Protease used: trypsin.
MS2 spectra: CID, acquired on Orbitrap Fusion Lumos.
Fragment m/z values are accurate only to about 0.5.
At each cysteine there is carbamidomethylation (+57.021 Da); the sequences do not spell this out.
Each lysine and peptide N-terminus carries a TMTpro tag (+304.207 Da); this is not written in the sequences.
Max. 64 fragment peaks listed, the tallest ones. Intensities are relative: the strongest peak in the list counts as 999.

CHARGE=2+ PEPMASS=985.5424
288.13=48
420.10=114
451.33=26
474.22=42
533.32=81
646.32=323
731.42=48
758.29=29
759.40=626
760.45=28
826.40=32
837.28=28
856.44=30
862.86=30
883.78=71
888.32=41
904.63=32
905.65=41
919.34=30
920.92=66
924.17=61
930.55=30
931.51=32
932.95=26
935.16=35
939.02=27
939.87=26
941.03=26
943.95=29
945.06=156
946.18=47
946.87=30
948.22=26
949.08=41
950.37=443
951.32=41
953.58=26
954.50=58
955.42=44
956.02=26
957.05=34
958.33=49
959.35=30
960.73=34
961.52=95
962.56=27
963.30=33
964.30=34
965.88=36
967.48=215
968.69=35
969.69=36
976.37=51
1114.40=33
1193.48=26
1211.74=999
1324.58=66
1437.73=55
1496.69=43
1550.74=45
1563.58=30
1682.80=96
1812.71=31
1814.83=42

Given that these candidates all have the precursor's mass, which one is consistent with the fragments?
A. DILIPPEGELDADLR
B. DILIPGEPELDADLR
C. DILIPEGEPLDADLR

Option A. The b and y ion matches total 16 for A, 14 for B and 14 for C.

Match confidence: 99%
Ion assignments:
  288.13 y2
  474.22 y4
  888.32 y8
  1114.40 y10
  1211.74 y11
  1324.58 y12
  1437.73 y13
  1550.74 y14
  420.10 b1
  533.32 b2
  646.32 b3
  759.40 b4
  856.44 b5
  953.58 b6
  1496.69 b11
  1682.80 b13
  1193.48 y11-H2O
  731.42 a4
  760.45 b4 M+1